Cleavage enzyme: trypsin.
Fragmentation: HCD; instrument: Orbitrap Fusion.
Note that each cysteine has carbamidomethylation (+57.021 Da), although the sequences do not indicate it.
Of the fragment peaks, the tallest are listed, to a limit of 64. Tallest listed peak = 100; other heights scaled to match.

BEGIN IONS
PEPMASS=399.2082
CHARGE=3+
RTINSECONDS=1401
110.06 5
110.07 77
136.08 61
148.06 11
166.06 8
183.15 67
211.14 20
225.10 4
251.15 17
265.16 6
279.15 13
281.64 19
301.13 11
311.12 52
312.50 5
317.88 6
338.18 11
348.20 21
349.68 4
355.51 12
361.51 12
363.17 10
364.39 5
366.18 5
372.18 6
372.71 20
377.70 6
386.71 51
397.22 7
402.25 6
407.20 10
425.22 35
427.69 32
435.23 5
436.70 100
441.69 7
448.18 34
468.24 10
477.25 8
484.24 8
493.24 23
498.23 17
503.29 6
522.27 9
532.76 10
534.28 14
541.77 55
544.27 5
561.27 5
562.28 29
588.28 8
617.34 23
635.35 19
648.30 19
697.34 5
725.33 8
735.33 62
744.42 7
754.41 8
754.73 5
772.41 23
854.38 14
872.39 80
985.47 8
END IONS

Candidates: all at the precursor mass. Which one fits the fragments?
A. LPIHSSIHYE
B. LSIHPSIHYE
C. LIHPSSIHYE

A fits best.

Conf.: very high, 99%
What each peak is: 110.07 imm H | 136.08 imm Y | 148.06 y1+ | 183.15 a2+ | 211.14 b2+ | 225.10 int HS | 251.15 int IH | 301.13 int HY | 311.12 y2+ | 338.18 int IHS | 348.20 int PIH | 361.51 y9+++ | 425.22 int IHSS | 427.69 y7-H2O++ | 435.23 int PIHS | 436.70 y7++ | 448.18 y3+ | 484.24 y8-H2O++ | 493.24 y8++ | 522.27 int PIHSS | 532.76 y9-H2O++ | 541.77 y9++ | 561.27 y4+ | 617.34 b6-H2O+ | 635.35 b6+ | 648.30 y5+ | 735.33 y6+ | 854.38 y7-H2O+ | 872.39 y7+ | 985.47 y8+